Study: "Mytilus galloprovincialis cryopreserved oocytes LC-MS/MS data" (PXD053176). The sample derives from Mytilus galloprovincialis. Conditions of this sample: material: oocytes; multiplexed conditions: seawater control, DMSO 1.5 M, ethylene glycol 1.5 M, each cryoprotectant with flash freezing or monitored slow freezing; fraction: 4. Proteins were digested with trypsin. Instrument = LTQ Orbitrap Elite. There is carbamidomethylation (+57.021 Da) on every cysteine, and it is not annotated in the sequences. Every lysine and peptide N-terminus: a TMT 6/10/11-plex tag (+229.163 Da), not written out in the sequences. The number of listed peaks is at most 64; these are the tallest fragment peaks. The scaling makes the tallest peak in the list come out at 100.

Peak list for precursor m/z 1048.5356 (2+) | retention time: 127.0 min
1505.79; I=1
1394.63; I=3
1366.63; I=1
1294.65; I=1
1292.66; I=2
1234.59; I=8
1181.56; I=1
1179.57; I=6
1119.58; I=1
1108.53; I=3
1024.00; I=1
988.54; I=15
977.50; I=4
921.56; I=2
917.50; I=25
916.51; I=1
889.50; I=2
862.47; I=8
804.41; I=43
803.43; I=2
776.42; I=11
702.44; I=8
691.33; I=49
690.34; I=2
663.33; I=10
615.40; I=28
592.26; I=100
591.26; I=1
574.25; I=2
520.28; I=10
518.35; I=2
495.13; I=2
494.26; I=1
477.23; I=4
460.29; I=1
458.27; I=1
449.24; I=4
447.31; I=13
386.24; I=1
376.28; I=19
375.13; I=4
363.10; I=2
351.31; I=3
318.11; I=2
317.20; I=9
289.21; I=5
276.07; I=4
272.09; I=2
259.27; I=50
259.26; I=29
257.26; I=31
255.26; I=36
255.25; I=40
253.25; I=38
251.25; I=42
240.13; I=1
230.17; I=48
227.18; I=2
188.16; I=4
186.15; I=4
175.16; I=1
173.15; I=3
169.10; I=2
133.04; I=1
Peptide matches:
#1 SCDVILAMDCSPAAK (99%)
PTMs: only the fixed ones; Formula: C82[13C]8H152N20[15N]2O28S3; Calculated mass: 2095.0518 Da; Precursor error: +2.3 ppm; Share of listed intensity explained: 59%; Bonds covered: 14 of 14; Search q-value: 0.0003; Order taken from the database: none
Fragment annotation:
- imm. C(cam), 133.04
- int(PA), 169.10
- int(IL), 227.18
- whole tag, 230.17
- int(PAA), 240.13
- int(CD), 276.07
- a1, 289.21
- b1, 317.20
- int(AMD), 318.11
- int(DCS), 363.10
- int(CDV), 375.13
- y1, 376.28
- y2, 447.31
- a2, 449.24
- b2, 477.23
- y3, 518.35
- b3-H2O, 574.25
- b3, 592.26
- y4, 615.40
- a4, 663.33
- b4, 691.33
- y5, 702.44
- a5, 776.42
- b5, 804.41
- y6, 862.47
- a6, 889.50
- b6, 917.50
- y7, 977.50
- b7, 988.54
- y8, 1108.53
- b8, 1119.58
- y9, 1179.57
- b9, 1234.59
- y10, 1292.66
- b10, 1394.63